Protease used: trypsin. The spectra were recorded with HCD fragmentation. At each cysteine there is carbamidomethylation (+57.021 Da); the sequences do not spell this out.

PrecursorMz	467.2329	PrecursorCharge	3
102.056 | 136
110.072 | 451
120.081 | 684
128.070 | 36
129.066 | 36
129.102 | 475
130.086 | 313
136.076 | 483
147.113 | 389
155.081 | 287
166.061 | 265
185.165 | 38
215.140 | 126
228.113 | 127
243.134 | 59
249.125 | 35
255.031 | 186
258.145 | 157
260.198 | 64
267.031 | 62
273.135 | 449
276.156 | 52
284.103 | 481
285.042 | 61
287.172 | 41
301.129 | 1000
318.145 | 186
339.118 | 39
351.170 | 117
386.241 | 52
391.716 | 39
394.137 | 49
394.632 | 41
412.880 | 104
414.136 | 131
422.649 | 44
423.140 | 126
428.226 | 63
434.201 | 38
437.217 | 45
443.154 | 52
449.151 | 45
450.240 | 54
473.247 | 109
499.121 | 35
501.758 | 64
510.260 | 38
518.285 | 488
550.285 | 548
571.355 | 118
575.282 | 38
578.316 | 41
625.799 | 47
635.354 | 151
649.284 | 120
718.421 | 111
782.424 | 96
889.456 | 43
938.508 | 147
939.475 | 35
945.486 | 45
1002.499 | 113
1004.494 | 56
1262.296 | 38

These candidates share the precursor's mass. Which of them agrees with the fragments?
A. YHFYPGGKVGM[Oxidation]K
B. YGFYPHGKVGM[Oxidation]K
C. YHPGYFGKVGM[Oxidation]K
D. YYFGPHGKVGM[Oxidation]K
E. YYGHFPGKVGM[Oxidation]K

(C)
Matches among the b and y ions: 6 for A, 4 for B, 12 for C, 4 for D and 4 for E.

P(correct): 99%
Ion assignments:
301.129 b2
120.081 imm F
550.285 y10^2
518.285 y10-CH4SO^2
136.076 imm Y
129.102 y1-H2O
110.072 imm H
273.135 a2
147.113 y1
130.086 y1-NH3
155.081 internal PG
318.145 internal PGY
635.354 y6
938.508 y9-CH4SO
571.355 y6-CH4SO
351.170 y3
1002.499 y9
718.421 y7-CH4SO
473.247 y8^2
412.880 y11^3
782.424 y7
501.758 y9^2
450.240 y4
386.241 y4-CH4SO
945.486 y8
287.172 y3-CH4SO
391.716 y7^2